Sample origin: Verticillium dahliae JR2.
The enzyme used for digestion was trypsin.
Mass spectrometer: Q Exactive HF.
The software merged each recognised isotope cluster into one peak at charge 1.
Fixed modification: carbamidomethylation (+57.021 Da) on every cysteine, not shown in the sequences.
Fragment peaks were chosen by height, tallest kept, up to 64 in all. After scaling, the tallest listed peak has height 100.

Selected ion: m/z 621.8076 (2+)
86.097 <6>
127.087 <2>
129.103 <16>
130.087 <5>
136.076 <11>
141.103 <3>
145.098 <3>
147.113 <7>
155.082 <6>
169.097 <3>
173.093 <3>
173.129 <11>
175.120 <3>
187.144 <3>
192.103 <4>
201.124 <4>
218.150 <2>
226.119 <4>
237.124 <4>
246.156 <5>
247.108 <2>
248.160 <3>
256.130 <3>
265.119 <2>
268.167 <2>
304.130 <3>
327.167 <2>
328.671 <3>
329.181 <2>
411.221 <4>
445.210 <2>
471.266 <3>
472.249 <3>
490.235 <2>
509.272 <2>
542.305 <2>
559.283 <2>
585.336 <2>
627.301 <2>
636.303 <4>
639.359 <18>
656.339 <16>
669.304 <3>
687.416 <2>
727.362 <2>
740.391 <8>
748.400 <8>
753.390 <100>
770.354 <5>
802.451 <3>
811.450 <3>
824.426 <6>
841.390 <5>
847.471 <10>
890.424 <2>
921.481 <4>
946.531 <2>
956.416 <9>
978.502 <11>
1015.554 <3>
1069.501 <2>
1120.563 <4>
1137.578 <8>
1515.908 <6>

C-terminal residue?
Residue: arginine (R).

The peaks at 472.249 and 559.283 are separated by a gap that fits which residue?
The spacing comes out at 87.034. That corresponds to serine (S), residue mass 87.032.

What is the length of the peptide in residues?
Length: 12 residues.

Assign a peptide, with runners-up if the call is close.
* YTGPAPPSPEAR	firm

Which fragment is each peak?
  127.087 internal GP-CO
  136.076 Y immonium
  141.103 internal PA-CO
  155.082 internal GP
  169.097 internal PA
  175.120 y1
  226.119 internal GPA
  237.124 a2
  246.156 y2
  247.108 b2-H2O
  256.130 internal TGP
  265.119 b2
  304.130 b3-H2O
  327.167 internal TGPA
  328.671 y6++
  472.249 y4
  490.235 b5
  559.283 y5
  656.339 y6
  753.390 y7
  824.426 y8
  921.481 y9
  978.502 y10

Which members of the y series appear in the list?
y1, y2, y4, y5, y6, y7, y8, y9 and y10.

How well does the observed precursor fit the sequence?
The theoretical m/z is 621.8093, which gives an error of -2.7 ppm.

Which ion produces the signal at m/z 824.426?
It is y8 at m/z 824.426: the last 8 residues (APPSPEAR), charge 1+.